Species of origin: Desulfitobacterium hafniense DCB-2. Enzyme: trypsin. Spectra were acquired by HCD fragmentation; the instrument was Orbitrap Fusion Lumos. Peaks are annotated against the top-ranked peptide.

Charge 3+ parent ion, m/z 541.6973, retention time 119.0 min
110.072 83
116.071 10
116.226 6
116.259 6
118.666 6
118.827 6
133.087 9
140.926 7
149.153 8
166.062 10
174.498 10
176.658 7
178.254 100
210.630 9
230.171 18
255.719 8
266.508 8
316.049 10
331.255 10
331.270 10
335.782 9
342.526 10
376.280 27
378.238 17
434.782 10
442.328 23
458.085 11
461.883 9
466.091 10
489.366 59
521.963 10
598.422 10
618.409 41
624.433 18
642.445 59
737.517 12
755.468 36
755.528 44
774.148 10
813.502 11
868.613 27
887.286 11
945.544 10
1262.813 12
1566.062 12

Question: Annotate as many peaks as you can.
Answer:
mz,ion
110.072,immonium H
642.445,b4
489.366,y2
755.528,b5
618.409,y3
755.468,y4
376.280,y1
868.613,b6
442.328,b2
624.433,b4-H2O
230.171,tag ion
378.238,y4++
737.517,b5-H2O
434.782,y5++

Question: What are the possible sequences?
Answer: [+229.1629]-VLVTLLHELK[+229.1629] (confidence 99%)

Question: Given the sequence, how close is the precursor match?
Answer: From the calculated m/z, 541.6918, an error of +10.1 ppm follows.

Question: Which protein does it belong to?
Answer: Acetyl-CoA acetyltransferase (Dhaf_2857, B8FXG1), residues 358 to 367.